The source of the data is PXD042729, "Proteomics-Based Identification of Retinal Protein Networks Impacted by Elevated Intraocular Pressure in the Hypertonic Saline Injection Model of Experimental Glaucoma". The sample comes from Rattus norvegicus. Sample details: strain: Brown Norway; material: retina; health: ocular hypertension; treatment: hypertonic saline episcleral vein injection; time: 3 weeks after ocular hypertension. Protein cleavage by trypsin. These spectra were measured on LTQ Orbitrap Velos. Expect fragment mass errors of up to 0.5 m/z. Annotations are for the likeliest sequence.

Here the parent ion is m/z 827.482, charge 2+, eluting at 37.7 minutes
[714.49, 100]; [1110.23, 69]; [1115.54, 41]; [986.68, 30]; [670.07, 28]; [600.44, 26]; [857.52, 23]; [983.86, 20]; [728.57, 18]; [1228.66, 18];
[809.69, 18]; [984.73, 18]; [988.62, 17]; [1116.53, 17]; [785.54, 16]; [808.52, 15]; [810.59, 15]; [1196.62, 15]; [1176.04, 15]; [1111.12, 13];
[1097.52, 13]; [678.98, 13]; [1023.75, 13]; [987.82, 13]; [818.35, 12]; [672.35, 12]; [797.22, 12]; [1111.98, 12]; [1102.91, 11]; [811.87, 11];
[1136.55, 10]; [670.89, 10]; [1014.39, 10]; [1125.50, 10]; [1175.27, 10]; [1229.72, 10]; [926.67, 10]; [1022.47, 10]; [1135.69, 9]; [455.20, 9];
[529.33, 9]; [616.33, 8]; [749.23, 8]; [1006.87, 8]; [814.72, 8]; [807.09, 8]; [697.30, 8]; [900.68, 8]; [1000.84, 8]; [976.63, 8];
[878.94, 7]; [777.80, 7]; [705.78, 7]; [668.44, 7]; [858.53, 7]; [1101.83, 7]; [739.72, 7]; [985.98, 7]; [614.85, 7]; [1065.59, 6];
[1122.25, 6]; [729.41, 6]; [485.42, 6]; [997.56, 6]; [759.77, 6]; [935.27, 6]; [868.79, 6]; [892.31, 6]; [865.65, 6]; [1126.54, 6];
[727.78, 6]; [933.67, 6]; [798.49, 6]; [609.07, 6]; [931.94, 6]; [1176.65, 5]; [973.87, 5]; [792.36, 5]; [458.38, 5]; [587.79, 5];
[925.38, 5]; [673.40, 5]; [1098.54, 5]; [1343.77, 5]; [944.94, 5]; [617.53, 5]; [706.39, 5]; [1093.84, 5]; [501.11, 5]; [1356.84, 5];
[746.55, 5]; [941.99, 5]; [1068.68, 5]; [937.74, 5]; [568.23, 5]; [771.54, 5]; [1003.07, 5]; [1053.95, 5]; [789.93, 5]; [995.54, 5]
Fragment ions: y4 (458.38), y5 +A (529.33), y6 +A (600.44), y7 +K (728.57), y8 +E (857.52), y9 +E (986.68), y10 +E (1115.54), y11 +L (1228.66), y12 +Q (1356.84), y12++ (678.98), y13++ +A (714.49), b6 (668.44), b8 +EE (926.67), b10 +KA (1125.50), b11 +A (1196.62), precursor-H2O++ (818.35), y7 isotope (729.41), y8 isotope (858.53), y9 isotope (987.82), y10 isotope (1116.53), b10 isotope (1126.54), y11 isotope (1229.72)
Interpretation: LIAQLEEEKAALLGR
Probability: 99%
Modifications: none
Theoretical neutral mass: 1652.9461 Da
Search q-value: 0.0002
Observed mass: 1652.949 Da
Order taken from the database: L12-R15